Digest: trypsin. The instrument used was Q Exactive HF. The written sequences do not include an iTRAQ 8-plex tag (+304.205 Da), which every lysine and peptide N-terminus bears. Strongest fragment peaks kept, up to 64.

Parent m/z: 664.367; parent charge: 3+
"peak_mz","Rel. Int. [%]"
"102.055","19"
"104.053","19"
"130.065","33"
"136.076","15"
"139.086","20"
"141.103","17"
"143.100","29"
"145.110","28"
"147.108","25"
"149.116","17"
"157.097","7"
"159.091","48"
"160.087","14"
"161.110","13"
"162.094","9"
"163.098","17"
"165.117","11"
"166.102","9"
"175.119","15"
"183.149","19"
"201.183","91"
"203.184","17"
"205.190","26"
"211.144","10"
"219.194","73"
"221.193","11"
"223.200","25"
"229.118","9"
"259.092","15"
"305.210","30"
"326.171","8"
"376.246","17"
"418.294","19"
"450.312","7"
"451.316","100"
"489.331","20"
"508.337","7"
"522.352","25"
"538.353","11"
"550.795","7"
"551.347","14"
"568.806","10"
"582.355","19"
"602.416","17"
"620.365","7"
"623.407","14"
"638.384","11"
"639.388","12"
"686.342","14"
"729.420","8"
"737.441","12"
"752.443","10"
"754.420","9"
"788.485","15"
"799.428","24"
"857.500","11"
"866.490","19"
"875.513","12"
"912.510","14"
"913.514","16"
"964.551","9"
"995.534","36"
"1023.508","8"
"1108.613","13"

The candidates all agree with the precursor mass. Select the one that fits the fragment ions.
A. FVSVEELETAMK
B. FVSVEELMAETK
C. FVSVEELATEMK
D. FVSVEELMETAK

FVSVEELMETAK, candidate D.

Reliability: almost certain, 99%
Interpreted peaks: y1 (451.32), y2 (522.35), y3 (623.41), y4 (752.44), b2 (551.35), b3 (638.38), b4 (737.44), b5 (866.49), b6 (995.53), b7 (1108.61), b3-H2O (620.37), imm E (102.06), imm M (104.05), cleaved tag (305.21)
Likely also present: MSYLLLPLDTSK [z=3] - b3 (686.34), y4 (754.42), b4 (799.43), b5 (912.51), y6 (964.55)